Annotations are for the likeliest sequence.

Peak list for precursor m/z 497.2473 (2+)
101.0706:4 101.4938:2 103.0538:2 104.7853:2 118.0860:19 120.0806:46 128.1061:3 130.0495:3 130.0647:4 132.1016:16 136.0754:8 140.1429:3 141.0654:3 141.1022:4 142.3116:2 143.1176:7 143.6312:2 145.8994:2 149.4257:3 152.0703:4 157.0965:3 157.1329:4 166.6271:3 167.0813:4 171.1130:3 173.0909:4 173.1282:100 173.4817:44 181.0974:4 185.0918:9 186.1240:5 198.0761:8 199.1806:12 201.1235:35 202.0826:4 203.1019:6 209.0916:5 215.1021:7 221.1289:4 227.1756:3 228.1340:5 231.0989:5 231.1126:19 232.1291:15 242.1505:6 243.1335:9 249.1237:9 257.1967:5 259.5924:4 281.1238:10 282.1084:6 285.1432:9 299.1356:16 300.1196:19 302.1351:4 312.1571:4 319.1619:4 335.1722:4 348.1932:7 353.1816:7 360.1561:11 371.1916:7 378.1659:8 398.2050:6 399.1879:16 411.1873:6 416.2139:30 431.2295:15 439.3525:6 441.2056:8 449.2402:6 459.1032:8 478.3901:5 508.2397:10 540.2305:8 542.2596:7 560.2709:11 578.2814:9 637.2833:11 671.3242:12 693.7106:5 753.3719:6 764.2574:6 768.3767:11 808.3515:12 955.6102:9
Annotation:
118.0860 → y1
232.1291 → y2
319.1619 → y3
416.2139 → y4
201.1235 → b2
348.1932 → b3
449.2402 → b4
578.2814 → b5
215.1021 → y2-NH3
302.1351 → y3-NH3
398.2050 → y4-H2O
399.1879 → y4-NH3
431.2295 → b4-H2O
560.2709 → b5-H2O
173.1282 → a2
157.0965 → int PS-CO
167.0813 → int PS-H2O
185.0918 → int PS
202.0826 → int SN
203.1019 → int TE-CO
221.1289 → int FT-CO
231.0989 → int TE
231.1126 → int FT-H2O
249.1237 → int FT
281.1238 → int PSN-H2O
299.1356 → int PSN
360.1561 → int FTE-H2O
378.1659 → int FTE
120.0806 → imm(F)
Likeliest peptide: SLFTEPSNV
Match confidence: very strong, 99%
Not ruled out: none close
Modifications: none | Formula: C44H68N10O16 | Calculated monoisotopic mass: 992.4815 Da | Intensity explained: 53% | Cleavages seen: 7 of 8 | Protein: Testis-expressed protein 15 (TEX15, Q9BXT5) | Taxon: Homo sapiens | Neutral mass: 992.480 Da | Order taken from the database: S1-L2

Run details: Sample: Homo sapiens. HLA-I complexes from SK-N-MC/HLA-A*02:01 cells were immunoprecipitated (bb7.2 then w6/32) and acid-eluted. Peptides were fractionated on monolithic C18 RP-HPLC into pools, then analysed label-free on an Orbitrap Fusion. Conditions of this sample: run type: fraction series; strain: SK-N-MC expressing HLA-A*02:01; material: cells; health: Ewing sarcoma; treatment: untreated; extract: HLA class I peptides (bb7.2 immunoprecipitation); fraction: 9. Protease digestion: not performed. The spectra were recorded on Orbitrap Fusion.